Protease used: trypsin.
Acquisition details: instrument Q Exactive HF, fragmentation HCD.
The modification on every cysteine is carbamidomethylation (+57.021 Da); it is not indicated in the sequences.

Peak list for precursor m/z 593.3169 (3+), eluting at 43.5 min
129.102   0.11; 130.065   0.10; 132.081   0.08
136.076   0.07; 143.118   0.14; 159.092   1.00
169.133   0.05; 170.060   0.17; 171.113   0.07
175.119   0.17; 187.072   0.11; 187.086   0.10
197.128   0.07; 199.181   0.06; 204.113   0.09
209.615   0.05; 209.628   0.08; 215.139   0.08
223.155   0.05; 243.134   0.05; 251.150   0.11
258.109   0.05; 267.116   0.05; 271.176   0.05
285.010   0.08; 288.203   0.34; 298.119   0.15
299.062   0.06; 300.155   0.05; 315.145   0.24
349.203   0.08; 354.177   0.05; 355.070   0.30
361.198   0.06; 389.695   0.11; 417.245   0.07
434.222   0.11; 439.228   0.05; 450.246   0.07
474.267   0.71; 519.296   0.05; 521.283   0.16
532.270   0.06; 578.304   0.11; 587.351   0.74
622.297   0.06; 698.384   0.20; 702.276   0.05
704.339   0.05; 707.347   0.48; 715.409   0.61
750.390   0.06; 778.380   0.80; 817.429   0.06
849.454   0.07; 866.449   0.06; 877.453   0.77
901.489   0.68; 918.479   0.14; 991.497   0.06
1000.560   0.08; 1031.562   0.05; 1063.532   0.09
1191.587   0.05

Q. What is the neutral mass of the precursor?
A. Subtract 1.00728 from the m/z and multiply the result by 3: 1776.929 Da.

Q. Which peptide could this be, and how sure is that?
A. HLQAAGEAVWQIGEIR
Confidence: 0.99

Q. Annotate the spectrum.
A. 143.118 is internal AV-CO, 159.092 is immonium W, 171.113 is internal AV, 175.119 is y1, 187.072 is internal GE, 215.139 is internal EI-CO, 223.155 is a2, 243.134 is internal EI, 251.150 is b2, 258.109 is internal AGE, 271.176 is y2-NH3, 288.203 is y2, 300.155 is internal EAV, 315.145 is internal WQ, 349.203 is y6-H2O++, 354.177 is b7++, 361.198 is b3-H2O, 389.695 is b8++, 417.245 is y3, 439.228 is b9++, 450.246 is b4, 474.267 is y4, 521.283 is b5, 532.270 is b10++, 578.304 is b6, 587.351 is y5, 698.384 is y6-NH3, 707.347 is b7, 715.409 is y6, 750.390 is a8, 778.380 is b8, 849.454 is a9, 877.453 is b9, 901.489 is y7, 1000.560 is y8, 1063.532 is b10, 1191.587 is b11

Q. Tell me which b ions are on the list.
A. b2, b4, b5, b6, b7, b8, b9, b10 and b11.

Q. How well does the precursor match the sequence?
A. m/z calculated: 593.3163. Resulting error: +1.0 ppm.

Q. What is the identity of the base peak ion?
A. Assignment for m/z 159.092: immonium W, i.e. the immonium ion of tryptophan.